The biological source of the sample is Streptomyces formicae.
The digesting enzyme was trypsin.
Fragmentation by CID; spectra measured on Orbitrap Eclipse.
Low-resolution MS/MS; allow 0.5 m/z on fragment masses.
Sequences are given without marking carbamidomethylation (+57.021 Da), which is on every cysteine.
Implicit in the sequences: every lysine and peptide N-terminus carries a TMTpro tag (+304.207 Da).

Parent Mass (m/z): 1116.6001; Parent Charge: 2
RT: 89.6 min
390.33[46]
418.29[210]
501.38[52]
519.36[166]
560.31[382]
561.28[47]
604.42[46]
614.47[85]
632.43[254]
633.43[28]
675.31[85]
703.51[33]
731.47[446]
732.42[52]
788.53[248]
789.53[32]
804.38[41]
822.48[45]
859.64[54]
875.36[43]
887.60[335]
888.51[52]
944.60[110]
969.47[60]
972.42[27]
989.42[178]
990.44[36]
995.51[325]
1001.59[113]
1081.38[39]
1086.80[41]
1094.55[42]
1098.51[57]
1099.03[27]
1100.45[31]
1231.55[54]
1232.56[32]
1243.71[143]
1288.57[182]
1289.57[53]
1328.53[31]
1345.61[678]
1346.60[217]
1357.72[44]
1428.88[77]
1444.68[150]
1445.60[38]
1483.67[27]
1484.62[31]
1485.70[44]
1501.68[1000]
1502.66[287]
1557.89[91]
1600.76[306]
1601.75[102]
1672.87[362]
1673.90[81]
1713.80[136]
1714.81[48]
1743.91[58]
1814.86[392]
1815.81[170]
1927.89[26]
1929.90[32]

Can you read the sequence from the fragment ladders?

Precursor record: m/z 1116.6001 | charge 2+ | neutral mass 2231.186 Da.

y ions: C-terminus first, starting mass water plus a proton (19.018):
y(n) 560.31: +541.29 = an unassigned stretch
y(n) 675.31: +115.00 = D
y(n) 804.38: +129.07 = E
y(n) 875.36: +70.98 = A
y(n) 989.42: +114.06 = N
y(n) 1231.55: +242.13 = maybe E + L/I, or N + Q; order not shown
y(n) 1288.57: +57.02 = G
y(n) 1345.61: +57.04 = G
y(n) 1444.68: +99.07 = V
y(n) 1501.68: +57.00 = G
y(n) 1600.76: +99.08 = V
y(n) 1713.80: +113.04 = L/I
y(n) 1814.86: +101.06 = T
The gap from the last y ion to the whole peptide (MH+) is 417.33, which corresponds to L/I with the terminal +304.21

Take a proton (1.007) as the start and read the b series from the N-terminus:
b1 418.29: +417.28 = L/I with the terminal +304.21
b2 519.36: +101.07 = T
b3 632.43: +113.07 = L/I
b4 731.47: +99.04 = V
b5 788.53: +57.06 = G
b6 887.60: +99.07 = V
b7 944.60: +57.00 = G
b8 1001.59: +56.99 = G
b10 1243.71: +242.12 = maybe E + L/I, or N + Q; order not shown
b11 1357.72: +114.01 = N
b12 1428.88: +71.16 = A
b13 1557.89: +129.01 = E
b14 1672.87: +114.98 = D
b15 1743.91: +71.04 = A
b16 1929.90: +185.99 = W
Mass difference, last b ion to MH+ minus H2O: 284.28 = maybe F + H, or H + M(+15.99), or Q + R; order not shown

Partial sequence: LTLVGVGG[242.12]NAEDAW[284.28]. L = Leu or Ile.

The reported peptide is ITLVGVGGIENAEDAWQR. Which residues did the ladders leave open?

The gap of 242.12 is IE, calculated 242.127.
The gap of 284.28 is QR, calculated 284.160.
Calculated mass 2231.187 Da; observed 2231.186 Da.

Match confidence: 99%
Labelled peaks:
mz,ion
560.31,y4
675.31,y5
804.38,y6
875.36,y7
989.42,y8
1231.55,y10
1288.57,y11
1345.61,y12
1444.68,y13
1501.68,y14
1600.76,y15
1713.80,y16
1814.86,y17
418.29,b1
519.36,b2
632.43,b3
731.47,b4
788.53,b5
887.60,b6
944.60,b7
1001.59,b8
1243.71,b10
1357.72,b11
1428.88,b12
1557.89,b13
1672.87,b14
1743.91,b15
1929.90,b16
972.42,y8-NH3
1100.45,y9-H2O
1328.53,y12-NH3
1483.67,y14-H2O
1484.62,y14-NH3
501.38,b2-H2O
614.47,b3-H2O
390.33,a1
604.42,a3
703.51,a4
859.64,a6
1086.80,a9
561.28,y4 isotope
633.43,b3 isotope
732.42,b4 isotope
789.53,b5 isotope
888.51,b6 isotope
990.44,y8 isotope
1232.56,y10 isotope
1289.57,y11 isotope
1346.60,y12 isotope
1445.60,y13 isotope
1502.66,y14 isotope
1601.75,y15 isotope
1673.90,b14 isotope
1714.81,y16 isotope
1815.81,y17 isotope